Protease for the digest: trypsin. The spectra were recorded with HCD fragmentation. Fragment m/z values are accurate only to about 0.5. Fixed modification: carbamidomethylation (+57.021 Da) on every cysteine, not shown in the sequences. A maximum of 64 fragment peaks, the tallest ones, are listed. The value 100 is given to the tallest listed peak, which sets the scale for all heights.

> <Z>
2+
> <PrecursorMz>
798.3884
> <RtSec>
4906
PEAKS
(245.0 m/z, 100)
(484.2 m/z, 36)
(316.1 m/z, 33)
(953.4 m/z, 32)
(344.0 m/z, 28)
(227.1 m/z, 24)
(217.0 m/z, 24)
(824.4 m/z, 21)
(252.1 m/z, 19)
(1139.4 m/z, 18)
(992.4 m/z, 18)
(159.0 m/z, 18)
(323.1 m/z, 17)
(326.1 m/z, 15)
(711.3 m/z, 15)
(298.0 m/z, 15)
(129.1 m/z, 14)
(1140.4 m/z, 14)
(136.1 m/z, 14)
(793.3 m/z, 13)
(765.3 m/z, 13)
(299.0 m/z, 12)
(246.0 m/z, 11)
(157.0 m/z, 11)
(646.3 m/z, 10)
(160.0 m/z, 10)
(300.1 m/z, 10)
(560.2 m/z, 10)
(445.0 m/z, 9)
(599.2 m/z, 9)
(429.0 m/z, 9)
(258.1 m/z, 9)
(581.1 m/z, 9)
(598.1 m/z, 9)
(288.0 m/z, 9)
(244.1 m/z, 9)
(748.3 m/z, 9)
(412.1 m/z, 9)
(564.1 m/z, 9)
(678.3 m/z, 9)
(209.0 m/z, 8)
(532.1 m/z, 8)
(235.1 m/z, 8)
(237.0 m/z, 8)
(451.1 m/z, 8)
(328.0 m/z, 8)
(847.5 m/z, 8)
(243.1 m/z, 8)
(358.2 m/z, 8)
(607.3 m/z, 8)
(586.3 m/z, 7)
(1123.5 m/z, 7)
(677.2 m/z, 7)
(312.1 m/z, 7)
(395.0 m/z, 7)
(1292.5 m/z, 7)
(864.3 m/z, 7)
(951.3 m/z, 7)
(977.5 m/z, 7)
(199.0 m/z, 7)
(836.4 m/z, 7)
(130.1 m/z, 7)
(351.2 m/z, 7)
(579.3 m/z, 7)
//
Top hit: EDVIWELLNHAQE - very high, 99%
Modified residues: none
Molecular formula: C71H106N18O24
Theoretical neutral mass: 1594.7627 Da
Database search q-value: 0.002
Cleavage: one end was not made by the enzyme
Peak identities: 159.0 imm. W | 217.0 a2+ | 227.1 b2-H2O+ | 245.0 b2+ | 258.1 y2-H2O+ | 316.1 a3+ | 326.1 b3-H2O+ | 344.0 b3+ | 484.2 y4+ | 581.1 y5-NH3+ | 598.1 y5+ | 711.3 y6+ | 824.4 y7+ | 953.4 y8+ | 1139.4 y9+ | 1140.4 y9+ M+1 | 1292.5 a11+